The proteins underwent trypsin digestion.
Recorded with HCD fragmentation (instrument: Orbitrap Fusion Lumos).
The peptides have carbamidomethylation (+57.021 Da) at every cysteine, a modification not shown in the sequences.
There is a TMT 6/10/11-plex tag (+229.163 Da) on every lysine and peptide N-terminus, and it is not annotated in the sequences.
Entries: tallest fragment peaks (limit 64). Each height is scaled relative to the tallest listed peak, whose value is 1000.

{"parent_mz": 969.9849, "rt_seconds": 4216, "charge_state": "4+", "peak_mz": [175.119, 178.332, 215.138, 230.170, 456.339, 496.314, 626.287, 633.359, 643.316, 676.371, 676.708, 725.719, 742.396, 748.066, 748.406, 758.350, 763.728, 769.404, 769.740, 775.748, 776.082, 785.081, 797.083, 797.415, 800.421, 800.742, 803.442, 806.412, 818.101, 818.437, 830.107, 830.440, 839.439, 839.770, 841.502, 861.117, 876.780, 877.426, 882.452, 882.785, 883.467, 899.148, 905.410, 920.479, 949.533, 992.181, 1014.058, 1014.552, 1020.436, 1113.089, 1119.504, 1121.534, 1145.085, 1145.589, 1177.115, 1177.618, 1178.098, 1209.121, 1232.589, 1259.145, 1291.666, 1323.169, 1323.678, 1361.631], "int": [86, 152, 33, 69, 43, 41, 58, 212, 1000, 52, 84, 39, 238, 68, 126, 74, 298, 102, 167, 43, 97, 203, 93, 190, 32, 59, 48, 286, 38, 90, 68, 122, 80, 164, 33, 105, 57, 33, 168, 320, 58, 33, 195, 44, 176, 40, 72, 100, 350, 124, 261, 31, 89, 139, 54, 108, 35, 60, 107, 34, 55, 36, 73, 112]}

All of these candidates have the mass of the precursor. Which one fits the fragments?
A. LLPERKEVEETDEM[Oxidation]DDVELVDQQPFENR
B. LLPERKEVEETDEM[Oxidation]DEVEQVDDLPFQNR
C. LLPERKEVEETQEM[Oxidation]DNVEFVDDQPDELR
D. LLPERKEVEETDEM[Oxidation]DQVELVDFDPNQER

The answer is D. Matches among the b and y ions: 9 for A, 13 for B, 3 for C and 21 for D.

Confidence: firm, 99%
Peaks accounted for: y1 +R at 175.119 | y5 at 643.316 | y6 +D at 758.350 | y7 +F at 905.410 | y8 +D at 1020.436 | y9 +V at 1119.504 | y10 +L at 1232.589 | y11 +E at 1361.631 | b2 +LL at 456.339 | b10²⁺ at 841.502 | b12²⁺ +TD at 949.533 | b12³⁺ at 633.359 | b13²⁺ +E at 1014.058 | b13³⁺ at 676.371 | b15²⁺ +M[Oxidation]D at 1145.085 | b15³⁺ at 763.728 | b16²⁺ +Q at 1209.121 | b16³⁺ at 806.412 | b17³⁺ +V at 839.439 | b18²⁺ +E at 1323.169 | b18³⁺ at 882.452 | y5-NH3 at 626.287 | tag ion at 230.170 | b13³⁺ iso1 at 676.708 | b17³⁺ iso1 at 839.770 | b18³⁺ iso1 at 882.785 | b13²⁺ iso1 at 1014.552 | b15²⁺ iso1 at 1145.589 | b18²⁺ iso1 at 1323.678